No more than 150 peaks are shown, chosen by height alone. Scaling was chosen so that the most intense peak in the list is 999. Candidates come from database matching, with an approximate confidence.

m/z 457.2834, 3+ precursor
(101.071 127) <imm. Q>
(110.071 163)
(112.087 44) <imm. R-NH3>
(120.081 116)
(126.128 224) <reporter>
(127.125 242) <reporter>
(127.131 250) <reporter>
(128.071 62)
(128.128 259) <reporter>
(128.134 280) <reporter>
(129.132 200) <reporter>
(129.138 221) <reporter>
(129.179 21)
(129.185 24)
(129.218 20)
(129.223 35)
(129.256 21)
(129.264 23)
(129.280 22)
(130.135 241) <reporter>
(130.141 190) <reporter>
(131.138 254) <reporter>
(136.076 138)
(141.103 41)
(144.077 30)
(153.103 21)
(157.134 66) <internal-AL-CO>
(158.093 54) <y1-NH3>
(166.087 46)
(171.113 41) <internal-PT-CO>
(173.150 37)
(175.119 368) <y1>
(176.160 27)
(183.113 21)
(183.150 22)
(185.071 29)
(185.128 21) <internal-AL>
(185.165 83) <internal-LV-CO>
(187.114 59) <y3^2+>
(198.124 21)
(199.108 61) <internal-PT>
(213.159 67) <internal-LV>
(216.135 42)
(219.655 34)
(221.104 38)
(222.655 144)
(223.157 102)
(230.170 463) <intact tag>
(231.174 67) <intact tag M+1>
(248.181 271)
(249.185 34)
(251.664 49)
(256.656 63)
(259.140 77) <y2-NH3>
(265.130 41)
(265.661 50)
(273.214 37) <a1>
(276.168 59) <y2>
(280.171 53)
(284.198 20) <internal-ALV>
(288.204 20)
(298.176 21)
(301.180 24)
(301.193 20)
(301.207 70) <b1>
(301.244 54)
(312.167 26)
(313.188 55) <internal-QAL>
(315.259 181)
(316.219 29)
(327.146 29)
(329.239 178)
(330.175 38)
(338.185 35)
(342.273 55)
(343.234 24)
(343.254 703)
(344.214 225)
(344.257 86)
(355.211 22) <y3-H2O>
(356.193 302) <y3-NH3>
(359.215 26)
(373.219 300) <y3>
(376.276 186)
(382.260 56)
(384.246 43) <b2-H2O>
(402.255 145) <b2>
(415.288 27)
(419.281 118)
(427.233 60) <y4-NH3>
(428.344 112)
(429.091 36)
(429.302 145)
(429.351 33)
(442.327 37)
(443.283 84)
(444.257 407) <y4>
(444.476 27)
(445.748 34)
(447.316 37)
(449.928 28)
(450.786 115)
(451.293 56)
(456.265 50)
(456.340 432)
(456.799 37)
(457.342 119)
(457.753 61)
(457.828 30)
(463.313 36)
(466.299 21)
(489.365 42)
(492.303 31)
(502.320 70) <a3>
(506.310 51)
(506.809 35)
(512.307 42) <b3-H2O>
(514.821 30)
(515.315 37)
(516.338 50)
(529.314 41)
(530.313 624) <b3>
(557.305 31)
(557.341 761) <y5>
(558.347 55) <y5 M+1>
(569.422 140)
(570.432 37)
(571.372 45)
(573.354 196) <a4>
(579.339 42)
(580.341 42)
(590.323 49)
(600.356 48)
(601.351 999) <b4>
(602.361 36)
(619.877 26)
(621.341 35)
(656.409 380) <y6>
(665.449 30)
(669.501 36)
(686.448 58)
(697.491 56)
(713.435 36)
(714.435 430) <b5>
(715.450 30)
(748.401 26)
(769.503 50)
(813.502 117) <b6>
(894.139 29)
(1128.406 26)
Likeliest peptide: (+229.16)-ATQALVLAPTR - 0.99
Mods: a TMT 6/10/11-plex tag on the N-terminus
Molecular formula: C58[13C]4H109N16[15N]O17
Precursor error: -0.6 ppm
Backbone bonds with an ion: 10 of 10
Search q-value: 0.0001
Protein: RNA helicase (Eif4a1, F7F7A6)
Location: 105-115
Protein's organism: Rattus norvegicus
Observed mass: 1368.828 Da
Stretches of unproven order: none

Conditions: The biological source of the sample is Rattus norvegicus. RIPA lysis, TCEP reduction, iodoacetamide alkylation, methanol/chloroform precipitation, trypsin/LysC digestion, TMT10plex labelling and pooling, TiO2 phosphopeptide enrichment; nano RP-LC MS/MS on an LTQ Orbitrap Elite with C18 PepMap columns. The sample: strain: INS-1E; material: cell lysate; medium: Krebs-Ringer bicarbonate HEPES buffer; multiplexed conditions: high glucose 16.7 mM and low glucose 2.5 mM at 5, 30 and 60 min. Protein cleavage by trypsin. Instrument | LTQ Orbitrap Elite.